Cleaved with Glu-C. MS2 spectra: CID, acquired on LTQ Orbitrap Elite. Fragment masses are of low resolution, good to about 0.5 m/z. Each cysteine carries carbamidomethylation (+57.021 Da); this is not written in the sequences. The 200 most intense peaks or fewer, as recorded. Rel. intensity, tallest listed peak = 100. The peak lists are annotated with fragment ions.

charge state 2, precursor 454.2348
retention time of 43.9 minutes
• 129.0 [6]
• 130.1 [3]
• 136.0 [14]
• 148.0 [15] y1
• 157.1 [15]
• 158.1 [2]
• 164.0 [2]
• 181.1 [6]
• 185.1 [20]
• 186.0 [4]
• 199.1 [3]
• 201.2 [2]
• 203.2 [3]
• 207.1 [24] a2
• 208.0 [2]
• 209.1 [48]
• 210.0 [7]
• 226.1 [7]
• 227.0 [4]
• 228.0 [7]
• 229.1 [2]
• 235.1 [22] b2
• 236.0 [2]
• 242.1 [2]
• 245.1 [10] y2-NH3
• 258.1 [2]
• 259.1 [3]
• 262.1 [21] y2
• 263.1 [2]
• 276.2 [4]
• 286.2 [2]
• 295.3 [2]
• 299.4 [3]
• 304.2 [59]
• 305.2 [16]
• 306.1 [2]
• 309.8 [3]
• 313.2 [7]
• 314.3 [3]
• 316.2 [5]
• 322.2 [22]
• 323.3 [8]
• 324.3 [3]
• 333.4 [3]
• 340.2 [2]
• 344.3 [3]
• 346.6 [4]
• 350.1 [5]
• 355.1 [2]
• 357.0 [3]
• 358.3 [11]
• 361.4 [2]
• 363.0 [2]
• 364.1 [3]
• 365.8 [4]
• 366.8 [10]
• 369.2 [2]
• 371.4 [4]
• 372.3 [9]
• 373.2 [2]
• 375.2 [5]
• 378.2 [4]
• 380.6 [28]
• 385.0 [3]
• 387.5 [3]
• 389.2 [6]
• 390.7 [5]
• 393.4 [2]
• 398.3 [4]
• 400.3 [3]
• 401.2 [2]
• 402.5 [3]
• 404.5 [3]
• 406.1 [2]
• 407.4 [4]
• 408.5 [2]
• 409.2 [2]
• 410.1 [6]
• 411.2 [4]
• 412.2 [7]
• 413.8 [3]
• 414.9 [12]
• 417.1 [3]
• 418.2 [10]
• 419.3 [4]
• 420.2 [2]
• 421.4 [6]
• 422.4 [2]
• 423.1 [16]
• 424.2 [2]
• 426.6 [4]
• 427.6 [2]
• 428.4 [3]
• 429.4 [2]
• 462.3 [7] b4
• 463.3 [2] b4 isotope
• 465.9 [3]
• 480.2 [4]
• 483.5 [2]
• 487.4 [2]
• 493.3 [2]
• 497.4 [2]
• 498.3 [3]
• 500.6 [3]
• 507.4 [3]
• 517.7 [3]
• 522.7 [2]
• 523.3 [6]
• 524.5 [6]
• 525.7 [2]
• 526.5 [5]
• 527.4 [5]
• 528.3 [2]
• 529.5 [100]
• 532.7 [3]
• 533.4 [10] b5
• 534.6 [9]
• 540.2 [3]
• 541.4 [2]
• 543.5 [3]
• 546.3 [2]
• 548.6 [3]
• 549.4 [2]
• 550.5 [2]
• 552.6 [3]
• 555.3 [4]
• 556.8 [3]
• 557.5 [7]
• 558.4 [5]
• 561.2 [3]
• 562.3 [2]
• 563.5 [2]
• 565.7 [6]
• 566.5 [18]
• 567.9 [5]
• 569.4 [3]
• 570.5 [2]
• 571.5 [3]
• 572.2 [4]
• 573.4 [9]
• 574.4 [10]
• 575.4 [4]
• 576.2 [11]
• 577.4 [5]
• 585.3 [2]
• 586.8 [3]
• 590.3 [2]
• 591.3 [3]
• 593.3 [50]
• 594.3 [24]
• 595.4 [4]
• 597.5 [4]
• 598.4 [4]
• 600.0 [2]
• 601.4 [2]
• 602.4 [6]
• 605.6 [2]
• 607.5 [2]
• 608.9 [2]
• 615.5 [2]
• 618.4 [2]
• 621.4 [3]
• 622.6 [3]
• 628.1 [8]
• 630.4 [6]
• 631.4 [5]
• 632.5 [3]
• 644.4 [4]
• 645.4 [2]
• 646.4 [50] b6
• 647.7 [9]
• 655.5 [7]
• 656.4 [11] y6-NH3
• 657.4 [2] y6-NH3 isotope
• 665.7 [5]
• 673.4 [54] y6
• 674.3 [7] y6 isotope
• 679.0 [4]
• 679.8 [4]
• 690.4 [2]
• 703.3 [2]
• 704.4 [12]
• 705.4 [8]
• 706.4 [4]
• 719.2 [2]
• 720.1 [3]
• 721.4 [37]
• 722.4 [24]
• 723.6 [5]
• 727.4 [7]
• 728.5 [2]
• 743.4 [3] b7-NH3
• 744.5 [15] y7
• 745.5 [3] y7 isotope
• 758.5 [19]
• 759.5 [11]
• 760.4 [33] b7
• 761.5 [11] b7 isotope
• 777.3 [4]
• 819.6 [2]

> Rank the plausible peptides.
YAARALNE - 99%

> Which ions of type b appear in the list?
b2, b4, b5, b6 and b7.

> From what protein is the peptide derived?
Probable electron transfer flavoprotein-ubiquinone oxidoreductase, mitochondrial (SPAC20G8.04c, P87111), residues 379 to 386.

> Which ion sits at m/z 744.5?
m/z 744.5 corresponds to y7, i.e. the last 7 residues (AARALNE), charge 1+.

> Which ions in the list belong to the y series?
y1, y2, y6 and y7.